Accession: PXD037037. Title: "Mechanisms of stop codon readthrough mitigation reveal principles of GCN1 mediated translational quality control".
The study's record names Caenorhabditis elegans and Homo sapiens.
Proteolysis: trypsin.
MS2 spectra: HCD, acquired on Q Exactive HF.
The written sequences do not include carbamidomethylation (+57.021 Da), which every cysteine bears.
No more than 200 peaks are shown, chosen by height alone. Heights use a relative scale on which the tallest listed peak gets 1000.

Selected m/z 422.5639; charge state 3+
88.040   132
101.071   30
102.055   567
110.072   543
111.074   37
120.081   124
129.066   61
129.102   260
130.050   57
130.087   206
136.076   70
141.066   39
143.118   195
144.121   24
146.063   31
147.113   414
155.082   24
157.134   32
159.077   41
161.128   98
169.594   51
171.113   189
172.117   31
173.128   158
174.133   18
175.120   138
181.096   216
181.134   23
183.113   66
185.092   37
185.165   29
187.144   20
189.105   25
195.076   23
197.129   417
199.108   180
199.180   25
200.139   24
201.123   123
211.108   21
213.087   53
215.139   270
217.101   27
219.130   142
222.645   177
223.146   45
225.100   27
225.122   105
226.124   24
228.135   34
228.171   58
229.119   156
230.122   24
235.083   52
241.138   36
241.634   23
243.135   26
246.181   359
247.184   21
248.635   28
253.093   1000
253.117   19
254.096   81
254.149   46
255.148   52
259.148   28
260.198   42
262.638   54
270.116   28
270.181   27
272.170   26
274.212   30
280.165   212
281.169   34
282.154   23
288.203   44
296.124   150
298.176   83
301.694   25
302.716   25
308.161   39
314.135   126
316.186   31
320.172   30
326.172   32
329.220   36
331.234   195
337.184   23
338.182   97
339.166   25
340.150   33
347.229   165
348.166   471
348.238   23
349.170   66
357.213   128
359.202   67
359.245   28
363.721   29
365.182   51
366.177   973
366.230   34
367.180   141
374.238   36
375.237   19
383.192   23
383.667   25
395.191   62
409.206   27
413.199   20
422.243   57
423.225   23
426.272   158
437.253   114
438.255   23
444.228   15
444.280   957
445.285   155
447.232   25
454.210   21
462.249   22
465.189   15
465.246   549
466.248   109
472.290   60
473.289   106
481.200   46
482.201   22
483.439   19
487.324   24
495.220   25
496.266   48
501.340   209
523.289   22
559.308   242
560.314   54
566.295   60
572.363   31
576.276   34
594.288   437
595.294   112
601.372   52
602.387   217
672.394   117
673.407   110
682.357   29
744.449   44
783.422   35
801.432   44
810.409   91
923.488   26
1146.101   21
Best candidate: HDIVEIDPTVK
P(correct): 0.99
PTMs: none; Chemical formula: C56H92N14O19; Error: +2.8 ppm; Backbone bonds with an ion: 9 of 10; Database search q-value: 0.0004; Protein match: Nucleolar protein 16 (CELE_F49E2.5, A0A4V0IKJ7); Species: Caenorhabditis elegans; Precursor neutral mass: 1264.670 Da; Residues the ladder does not order: H1-D2
Peak labels: 253.093 b2+, 366.177 b3+, 444.280 y4+, 102.055 Imm-E, 465.246 b4+, 110.072 Imm-H, 348.166 b3-H2O+, 594.288 b5+, 147.113 y1+, 246.181 y2+, 215.139 int. EI-CO, 129.102 y1-H2O+, 559.308 y5+, 181.096 int. PT-H2O, 280.165 int. PTV-H2O, 130.087 y1-NH3+, 171.113 int. PT-CO, 199.108 int. PT, 222.645 y4++, 347.229 y3+, 173.128 int. TV-CO, 426.272 y4-H2O+, 229.119 int. DI, 445.285 y4+ isotope, 296.124 int. DPT-H2O, 367.180 b3+ isotope, 88.040 Imm-D, 314.135 int. DPT, 201.123 int. TV, 672.394 y6+, 437.253 a4+, 595.294 b5+ isotope, 466.248 b4+ isotope, 225.122 int. EI-H2O, 338.182 a3+, 298.176 int. PTV, 254.096 b2+ isotope, 349.170 b3-H2O+ isotope, 183.113 int. TV-H2O, 566.295 a5+, 228.171 y2-H2O+, 560.314 y5+ isotope, 213.087 int. DP, 235.083 b2-H2O+, 223.146 y4++ isotope, 801.432 y7+, 111.074 Imm-H isotope, 185.092 int. DP-CO, 329.220 y3-H2O+, 783.422 y7-H2O+, 576.276 b5-H2O+, 281.169 int. PTV-H2O isotope, 326.172 int. IDP, 172.117 int. PT-CO isotope, 225.100 a2+, 243.135 int. EI, 447.232 b4-H2O+, 226.124 int. EI-H2O isotope, 230.122 int. DI isotope, 438.255 a4+ isotope, 247.184 y2+ isotope, 174.133 int. TV-CO isotope